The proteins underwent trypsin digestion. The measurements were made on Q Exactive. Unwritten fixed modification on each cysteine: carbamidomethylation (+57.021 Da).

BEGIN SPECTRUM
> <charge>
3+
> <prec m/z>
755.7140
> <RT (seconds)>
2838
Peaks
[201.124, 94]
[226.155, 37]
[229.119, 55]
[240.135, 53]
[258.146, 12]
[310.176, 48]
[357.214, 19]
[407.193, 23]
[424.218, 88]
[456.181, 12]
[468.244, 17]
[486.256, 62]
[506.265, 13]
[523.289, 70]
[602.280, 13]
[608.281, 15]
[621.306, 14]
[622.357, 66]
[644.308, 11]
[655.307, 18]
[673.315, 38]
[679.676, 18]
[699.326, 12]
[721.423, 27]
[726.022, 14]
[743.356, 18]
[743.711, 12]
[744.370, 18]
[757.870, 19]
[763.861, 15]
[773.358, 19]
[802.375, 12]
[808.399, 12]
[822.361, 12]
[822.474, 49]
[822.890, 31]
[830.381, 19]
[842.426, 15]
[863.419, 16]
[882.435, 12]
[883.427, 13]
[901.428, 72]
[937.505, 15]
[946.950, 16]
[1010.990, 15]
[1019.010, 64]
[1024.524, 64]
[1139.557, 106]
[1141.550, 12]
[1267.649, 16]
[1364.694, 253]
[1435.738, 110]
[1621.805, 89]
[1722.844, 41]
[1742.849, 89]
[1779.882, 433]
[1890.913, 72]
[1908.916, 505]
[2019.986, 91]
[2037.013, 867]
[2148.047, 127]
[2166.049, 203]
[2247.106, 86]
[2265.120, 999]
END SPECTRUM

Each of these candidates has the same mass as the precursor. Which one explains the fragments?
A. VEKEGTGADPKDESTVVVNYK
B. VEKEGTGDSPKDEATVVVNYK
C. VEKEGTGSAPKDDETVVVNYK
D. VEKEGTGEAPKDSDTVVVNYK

Selected: D, VEKEGTGEAPKDSDTVVVNYK. Counting the matched b and y ions gives 17 for A, 17 for B, 17 for C and 26 for D.

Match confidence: 99%
Peak labels:
201.124: a2
226.155: int. PK
229.119: b2
240.135: int. EK-H2O
258.146: int. EK
310.176: y2
357.214: b3
407.193: y3-NH3
424.218: y3
468.244: b4-H2O
486.256: b4
506.265: y4-NH3
523.289: y4
621.306: b12^2
622.357: y5
679.676: y19^3
721.423: y6
763.861: b15-H2O^2
822.474: y7
830.381: b8
863.419: b17-NH3^2
883.427: b9-H2O
901.428: b9
937.505: y8
1019.010: y19^2
1024.524: y9
1139.557: y10
1267.649: y11
1364.694: y12
1435.738: y13
1621.805: y15
1722.844: y16
1742.849: b17
1779.882: y17
1890.913: y18-H2O
1908.916: y18
2019.986: y19-NH3
2037.013: y19
2148.047: y20-H2O
2166.049: y20
2265.120: precursor